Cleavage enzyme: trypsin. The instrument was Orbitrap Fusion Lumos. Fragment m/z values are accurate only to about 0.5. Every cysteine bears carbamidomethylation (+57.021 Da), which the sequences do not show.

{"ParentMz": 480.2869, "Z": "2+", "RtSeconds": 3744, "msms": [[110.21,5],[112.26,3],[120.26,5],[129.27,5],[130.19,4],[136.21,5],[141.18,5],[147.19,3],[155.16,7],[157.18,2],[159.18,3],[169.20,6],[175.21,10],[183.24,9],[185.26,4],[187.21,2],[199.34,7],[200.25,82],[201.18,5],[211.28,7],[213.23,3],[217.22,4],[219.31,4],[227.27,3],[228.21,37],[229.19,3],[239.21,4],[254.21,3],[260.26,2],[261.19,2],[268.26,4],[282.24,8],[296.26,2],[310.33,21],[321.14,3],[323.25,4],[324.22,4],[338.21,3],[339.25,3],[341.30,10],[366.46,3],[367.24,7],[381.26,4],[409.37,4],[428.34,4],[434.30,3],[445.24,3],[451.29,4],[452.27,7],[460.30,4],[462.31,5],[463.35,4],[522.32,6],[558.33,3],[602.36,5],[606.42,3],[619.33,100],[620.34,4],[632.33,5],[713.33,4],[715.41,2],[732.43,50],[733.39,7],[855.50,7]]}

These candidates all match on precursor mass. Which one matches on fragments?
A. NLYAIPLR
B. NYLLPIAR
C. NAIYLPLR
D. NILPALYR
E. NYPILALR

NILPALYR, listed as D.

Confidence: 0.99
Fragment matches: imm Y 136.21 | y1-H2O 157.18 | y1 175.21 | a2 200.25 | b2 228.21 | y5^2+ 310.33 | b3-H2O 323.25 | y2 338.21 | b3 341.30 | y3-NH3 434.30 | y3 451.29 | y4 522.32 | y5-NH3 602.36 | y5 619.33 | y5 iso1 620.34 | y6-NH3 715.41 | y6 732.43 | y6 iso1 733.39